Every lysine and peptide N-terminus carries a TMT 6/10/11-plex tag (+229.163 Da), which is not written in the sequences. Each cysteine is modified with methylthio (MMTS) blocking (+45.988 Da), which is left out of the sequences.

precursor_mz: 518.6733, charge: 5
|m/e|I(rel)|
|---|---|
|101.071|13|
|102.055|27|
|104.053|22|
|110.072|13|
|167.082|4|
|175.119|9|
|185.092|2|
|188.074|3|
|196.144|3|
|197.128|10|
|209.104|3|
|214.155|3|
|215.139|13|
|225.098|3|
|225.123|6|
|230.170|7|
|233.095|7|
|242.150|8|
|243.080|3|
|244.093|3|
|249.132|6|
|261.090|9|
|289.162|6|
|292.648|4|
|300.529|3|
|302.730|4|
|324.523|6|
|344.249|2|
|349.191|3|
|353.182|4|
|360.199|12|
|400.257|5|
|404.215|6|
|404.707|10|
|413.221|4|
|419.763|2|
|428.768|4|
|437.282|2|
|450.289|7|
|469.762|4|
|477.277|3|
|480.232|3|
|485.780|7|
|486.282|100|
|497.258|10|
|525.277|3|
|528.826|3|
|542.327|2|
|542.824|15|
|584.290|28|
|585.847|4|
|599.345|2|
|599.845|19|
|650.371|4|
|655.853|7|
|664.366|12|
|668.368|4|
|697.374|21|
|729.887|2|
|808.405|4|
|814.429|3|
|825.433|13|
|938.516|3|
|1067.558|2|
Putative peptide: KMEGDLNEM(+15.99)EIQLSHANR (prob. 50%); or KM(+15.99)EGDLNEMEIQLSHANR (prob. 40%)
The doubt is over which residue is modified.
Protein match: Myosin-7 (MYH7, G1TW48) | Measured neutral mass: 2588.330 Da
Ions assigned, taking the likeliest candidate: 101.071: imm(Q), 102.055: imm(E), 104.053: imm(M), 110.072: imm(H), 175.119: y1, 230.170: tag ion, 249.132: y4++, 289.162: y2, 292.648: y5++, 349.191: y6++, 360.199: y3, 404.215: y7-H2O++, 404.707: y7-NH3++, 413.221: y7++, 469.762: y8++, 480.232: y4-NH3, 497.258: y4, 525.277: y9-H2O++, 584.290: y5, 697.374: y6, 808.405: y7-NH3, 825.433: y7, 938.516: y8, 1067.558: y9

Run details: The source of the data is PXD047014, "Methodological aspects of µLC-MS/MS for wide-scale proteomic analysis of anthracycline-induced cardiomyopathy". Organism(s): Oryctolagus cuniculus. Experimental condition: strain: New Zealand White; material: left ventricular myocardium; tmt channels: daunorubicin-treated and saline control, 3 animals each. The digest was prepared with trypsin. Fragment spectra were generated by HCD and measured on Q Exactive.